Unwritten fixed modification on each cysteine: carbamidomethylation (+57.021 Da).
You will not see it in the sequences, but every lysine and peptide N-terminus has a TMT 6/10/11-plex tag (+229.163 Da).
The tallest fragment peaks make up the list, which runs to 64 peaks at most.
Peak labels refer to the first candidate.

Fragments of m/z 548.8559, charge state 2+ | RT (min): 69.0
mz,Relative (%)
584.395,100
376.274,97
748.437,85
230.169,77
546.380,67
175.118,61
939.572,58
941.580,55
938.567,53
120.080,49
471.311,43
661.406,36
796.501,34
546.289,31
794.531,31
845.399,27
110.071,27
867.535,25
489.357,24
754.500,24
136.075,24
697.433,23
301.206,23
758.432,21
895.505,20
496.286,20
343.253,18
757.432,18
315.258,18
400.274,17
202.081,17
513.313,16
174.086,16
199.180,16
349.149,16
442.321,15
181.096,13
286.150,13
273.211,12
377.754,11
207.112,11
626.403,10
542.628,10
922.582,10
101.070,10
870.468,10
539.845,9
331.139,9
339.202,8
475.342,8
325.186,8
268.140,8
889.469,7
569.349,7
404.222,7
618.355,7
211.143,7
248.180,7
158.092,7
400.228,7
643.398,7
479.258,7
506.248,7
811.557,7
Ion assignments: 175.118 is y1, 513.313 is y4, 697.433 is y6, 796.501 is y7, 301.206 is b1, 400.274 is b2, 471.311 is b3, 584.395 is b4, 794.531 is b6, 922.582 is b7, 158.092 is y1-NH3, 286.150 is y2-NH3, 496.286 is y4-NH3, 273.211 is a1, 539.845 is p-H2O++, 339.202 is int. PLQ, 101.070 is Imm-Q, 230.169 is cleaved tag
First choice: AVALPLQR
ID confidence: 0.99
Modified residues: only the fixed ones
Elemental formula: C47[13C]4H90N13[15N]O12
Monoisotopic mass: 1095.6967 Da
Matched intensity: 33%
Bond coverage: 6 of 7
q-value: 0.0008
Source protein: Integrin subunit alpha 6 (ITGA6, A0ABI7ZUC6)
Taxon: Felis catus

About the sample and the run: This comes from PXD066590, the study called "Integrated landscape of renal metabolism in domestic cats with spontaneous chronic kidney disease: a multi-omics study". In terms of species, the sample is from Felis catus. Recorded for this sample: material: kidney cortex. Proteins were subjected to digestion with trypsin. Spectra were acquired on Orbitrap Fusion Lumos.